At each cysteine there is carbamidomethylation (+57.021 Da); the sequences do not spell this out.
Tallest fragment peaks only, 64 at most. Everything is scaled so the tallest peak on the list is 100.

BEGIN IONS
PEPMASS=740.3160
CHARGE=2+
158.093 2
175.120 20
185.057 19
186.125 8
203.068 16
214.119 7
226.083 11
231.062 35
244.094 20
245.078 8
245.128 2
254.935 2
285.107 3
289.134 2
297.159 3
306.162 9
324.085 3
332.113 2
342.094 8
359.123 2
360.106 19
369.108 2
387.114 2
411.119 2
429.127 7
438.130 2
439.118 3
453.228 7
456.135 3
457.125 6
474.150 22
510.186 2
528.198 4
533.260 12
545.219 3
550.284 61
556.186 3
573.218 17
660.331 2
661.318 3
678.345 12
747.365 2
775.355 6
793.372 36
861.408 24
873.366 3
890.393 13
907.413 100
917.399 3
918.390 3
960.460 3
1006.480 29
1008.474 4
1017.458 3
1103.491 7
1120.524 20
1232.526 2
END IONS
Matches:
1. DDENVNS[Formyl]QPFMR (probable, 90%)
Modifications: formylation on S7; Molecular formula: C60H90N18O24S; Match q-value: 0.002; Order taken from the database: none
Peak assignments: [(158.09, "y1-NH3"), (175.12, "y1"), (186.13, "int. NV-CO"), (203.07, "a2"), (214.12, "int. NV"), (226.08, "int. EN-H2O"), (231.06, "b2"), (244.09, "int. EN"), (245.08, "int. DE"), (245.13, "int. PF"), (289.13, "y2-NH3"), (306.16, "y2"), (332.11, "a3"), (342.09, "b3-H2O"), (359.12, "int. DEN"), (360.11, "b3"), (453.23, "y3"), (456.14, "b4-H2O"), (457.13, "b4-NH3"), (474.15, "b4"), (533.26, "y4-NH3"), (550.28, "y4"), (556.19, "b5-NH3"), (573.22, "b5"), (661.32, "y5-NH3"), (678.35, "y5"), (775.36, "y6-H2O"), (793.37, "y6"), (890.39, "y7-NH3"), (907.41, "y7"), (1006.48, "y8"), (1103.49, "y9-NH3"), (1120.52, "y9")]

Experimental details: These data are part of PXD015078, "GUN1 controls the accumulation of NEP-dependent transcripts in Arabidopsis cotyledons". Sample origin: Arabidopsis thaliana. Experimental condition: strain: Col-0; genotype: wild type; material: seedlings (cotyledons); treatment: none (no lincomycin); time: 6 days after sowing; extract: soluble protein fraction. Proteins were cut into peptides with trypsin. Mass spectrometer: Q Exactive.